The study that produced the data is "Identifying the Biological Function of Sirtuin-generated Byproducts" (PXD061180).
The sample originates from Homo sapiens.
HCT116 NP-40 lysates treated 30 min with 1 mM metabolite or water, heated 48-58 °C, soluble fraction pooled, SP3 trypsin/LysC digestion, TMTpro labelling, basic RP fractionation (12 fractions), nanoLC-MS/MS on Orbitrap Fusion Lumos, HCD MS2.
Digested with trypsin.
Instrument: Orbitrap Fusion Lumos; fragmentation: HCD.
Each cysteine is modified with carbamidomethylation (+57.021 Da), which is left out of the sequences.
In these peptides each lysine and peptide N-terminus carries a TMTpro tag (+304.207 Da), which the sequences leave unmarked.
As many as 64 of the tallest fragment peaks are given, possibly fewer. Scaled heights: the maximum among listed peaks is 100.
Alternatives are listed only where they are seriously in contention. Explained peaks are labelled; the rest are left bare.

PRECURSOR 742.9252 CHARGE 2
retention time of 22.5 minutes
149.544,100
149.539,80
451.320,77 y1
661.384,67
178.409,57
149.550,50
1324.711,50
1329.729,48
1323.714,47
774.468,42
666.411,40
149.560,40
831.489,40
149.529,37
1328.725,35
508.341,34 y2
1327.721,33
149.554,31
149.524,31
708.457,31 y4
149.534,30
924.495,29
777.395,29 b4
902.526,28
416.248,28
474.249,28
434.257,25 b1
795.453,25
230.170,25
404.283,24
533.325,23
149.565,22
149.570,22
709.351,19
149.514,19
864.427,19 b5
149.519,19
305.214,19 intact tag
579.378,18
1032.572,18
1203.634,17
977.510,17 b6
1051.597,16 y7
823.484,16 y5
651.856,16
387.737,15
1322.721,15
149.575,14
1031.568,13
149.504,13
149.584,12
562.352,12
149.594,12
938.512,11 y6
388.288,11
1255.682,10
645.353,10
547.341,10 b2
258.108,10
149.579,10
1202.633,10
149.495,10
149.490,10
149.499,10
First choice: EIDDSIGK
Estimated probability: 99%
Close rivals: none found
Mods: only the fixed ones
Elemental formula: C52[13C]14H111N11[15N]4O22
Explained intensity: 18%
Bonds covered: 7 of 7
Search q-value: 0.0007
Protein match: N-acetylgalactosamine-6-sulfatase (GALNS, P34059)
Order not shown by the fragments: none